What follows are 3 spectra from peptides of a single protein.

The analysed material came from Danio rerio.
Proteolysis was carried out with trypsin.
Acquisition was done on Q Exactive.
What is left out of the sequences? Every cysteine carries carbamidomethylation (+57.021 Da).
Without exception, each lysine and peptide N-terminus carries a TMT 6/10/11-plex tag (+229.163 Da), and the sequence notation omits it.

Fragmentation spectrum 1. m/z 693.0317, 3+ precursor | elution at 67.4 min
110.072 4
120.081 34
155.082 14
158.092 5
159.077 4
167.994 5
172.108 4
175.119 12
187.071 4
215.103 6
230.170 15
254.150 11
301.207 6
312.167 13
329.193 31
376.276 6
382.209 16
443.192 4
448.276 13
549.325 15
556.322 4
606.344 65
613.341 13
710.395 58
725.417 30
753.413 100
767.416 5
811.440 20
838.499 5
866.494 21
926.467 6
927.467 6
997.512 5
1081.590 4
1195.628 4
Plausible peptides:
  AFTGFIVDADTPGVQPGR (prob. 99%)
Identified fragments: [(753.413, "b5"), (606.344, "b4"), (710.395, "y7"), (120.081, "F immonium"), (329.193, "y3"), (725.417, "a5"), (866.494, "b6"), (811.440, "y8"), (382.209, "internal PGVQ"), (230.170, "whole tag"), (549.325, "b3"), (155.082, "internal PG"), (312.167, "y3-NH3"), (613.341, "y6"), (448.276, "b2"), (175.119, "y1"), (254.150, "internal PGV"), (301.207, "b1"), (215.103, "internal VD"), (927.467, "y9 13C"), (926.467, "y9"), (158.092, "y1-NH3"), (997.512, "y10"), (838.499, "a6"), (556.322, "y5"), (187.071, "internal DA"), (159.077, "internal TG")]

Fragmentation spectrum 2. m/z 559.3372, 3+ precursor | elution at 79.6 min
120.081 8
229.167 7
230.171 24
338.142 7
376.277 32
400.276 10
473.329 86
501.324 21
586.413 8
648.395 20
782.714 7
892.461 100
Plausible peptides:
  GITFEDVVIPK (prob. 99%)
Identified fragments: [(892.461, "b6"), (473.329, "y2"), (376.277, "y1"), (230.171, "whole tag"), (501.324, "b3"), (648.395, "b4"), (400.276, "b2"), (120.081, "F immonium"), (586.413, "y3")]

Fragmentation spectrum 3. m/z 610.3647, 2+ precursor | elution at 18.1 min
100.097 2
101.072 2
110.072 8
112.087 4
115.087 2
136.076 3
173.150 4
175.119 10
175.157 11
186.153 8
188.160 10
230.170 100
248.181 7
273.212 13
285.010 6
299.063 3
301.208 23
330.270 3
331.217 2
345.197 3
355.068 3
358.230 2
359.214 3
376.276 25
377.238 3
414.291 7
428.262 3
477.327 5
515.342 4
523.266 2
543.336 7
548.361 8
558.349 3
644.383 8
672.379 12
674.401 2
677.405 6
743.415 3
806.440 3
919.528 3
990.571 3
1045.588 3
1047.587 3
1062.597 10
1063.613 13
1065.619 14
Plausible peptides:
  ALEEATK (prob. 99%)
Identified fragments: [(230.170, "whole tag"), (376.276, "y1"), (301.208, "b1"), (273.212, "a1"), (672.379, "b4"), (548.361, "y3"), (644.383, "a4"), (543.336, "b3"), (414.291, "b2"), (677.405, "y4"), (477.327, "y2"), (515.342, "a3"), (919.528, "y6"), (806.440, "y5"), (743.415, "b5")]

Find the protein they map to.
Medium-chain specific acyl-CoA dehydrogenase, mitochondrial (acadm, A2CG95).

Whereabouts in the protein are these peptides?
AFTGFIVDADTPGVQPGR (223-240), GITFEDVVIPK (254-264), ALEEATK (300-306).

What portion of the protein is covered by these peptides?
Sequence coverage: 36/426 residues, 8%.